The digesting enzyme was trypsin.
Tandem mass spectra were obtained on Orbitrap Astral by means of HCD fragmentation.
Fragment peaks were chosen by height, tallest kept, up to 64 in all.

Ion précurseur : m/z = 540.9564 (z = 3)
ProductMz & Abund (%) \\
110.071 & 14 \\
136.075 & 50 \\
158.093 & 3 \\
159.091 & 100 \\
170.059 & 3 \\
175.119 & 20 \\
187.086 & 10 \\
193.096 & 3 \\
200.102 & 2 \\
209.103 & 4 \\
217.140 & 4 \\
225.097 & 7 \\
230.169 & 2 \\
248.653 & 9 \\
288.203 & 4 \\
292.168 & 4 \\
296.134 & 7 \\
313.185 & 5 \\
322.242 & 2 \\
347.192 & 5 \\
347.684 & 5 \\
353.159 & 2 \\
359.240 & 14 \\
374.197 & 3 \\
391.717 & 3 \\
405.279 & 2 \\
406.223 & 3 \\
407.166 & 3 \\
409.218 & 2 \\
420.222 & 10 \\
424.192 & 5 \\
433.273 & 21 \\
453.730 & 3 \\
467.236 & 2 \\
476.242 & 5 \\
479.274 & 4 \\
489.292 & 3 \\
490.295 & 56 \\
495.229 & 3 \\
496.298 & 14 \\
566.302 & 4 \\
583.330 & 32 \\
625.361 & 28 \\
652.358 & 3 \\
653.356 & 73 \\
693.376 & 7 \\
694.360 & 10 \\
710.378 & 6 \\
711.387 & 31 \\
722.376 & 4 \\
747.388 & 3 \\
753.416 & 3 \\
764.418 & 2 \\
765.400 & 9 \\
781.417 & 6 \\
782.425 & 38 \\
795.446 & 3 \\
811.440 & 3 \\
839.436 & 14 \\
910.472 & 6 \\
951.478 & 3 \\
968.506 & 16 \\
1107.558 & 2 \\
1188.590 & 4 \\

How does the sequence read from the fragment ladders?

The precursor appears at m/z 540.9564 with charge 3+; its neutral mass is 1619.847 Da.

We read the y series from the C-terminus, starting from water plus a proton (19.018):
y1 175.119: +156.101 = R
y2 288.203: +113.084 = L/I
y3 359.240: +71.037 = A
y4 496.298: +137.058 = H
y5 583.330: +87.032 = S
y6 711.387: +128.057 = Q
y7 782.425: +71.038 = A
y8 968.506: +186.081 = W
y10 1188.590: +220.084 = tentatively G + Y, order unknown
Subtracting the last y ion from MH+: 432.26 = Q with the terminal +304.21

b ions, from the N-terminus, starting at a proton (1.007):
b1 433.273: +432.266 = Q with the terminal +304.21
b2 490.295: +57.022 = G
b3 653.356: +163.061 = Y
b4 839.436: +186.080 = W
b5 910.472: +71.036 = A

Matched peptide: (+304.21)-QGYWAQSHALR. Calculated mass: 1619.849 Da. These steps cannot tell L from I.

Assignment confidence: almost certain, 99%
Assignments: Imm-H = 110.071; Imm-Y = 136.075; y1-NH3 = 158.093; Imm-W = 159.091; y1 = 175.119; int. AQ = 200.102; int. HA = 209.103; int. SH = 225.097; y4^2+ = 248.653; y2 = 288.203; y5^2+ = 292.168; int. SHA = 296.134; y6-H2O^2+ = 347.192; y6-NH3^2+ = 347.684; int. QSH = 353.159; y3 = 359.240; y7^2+ = 391.717; a1 = 405.279; int. SHAL = 409.218; int. AQSH = 424.192; b1 = 433.273; y8-NH3^2+ = 476.242; y4-NH3 = 479.274; b2 = 490.295; y4 = 496.298; y5-NH3 = 566.302; y5 = 583.330; a3 = 625.361; b3 = 653.356; y6-H2O = 693.376; y6-NH3 = 694.360; y6 = 711.387; y7-H2O = 764.418; y7-NH3 = 765.400; y7 = 782.425; a4 = 811.440; b4 = 839.436; b5 = 910.472; y8-NH3 = 951.478; y8 = 968.506; b7-H2O = 1107.558; y10 = 1188.590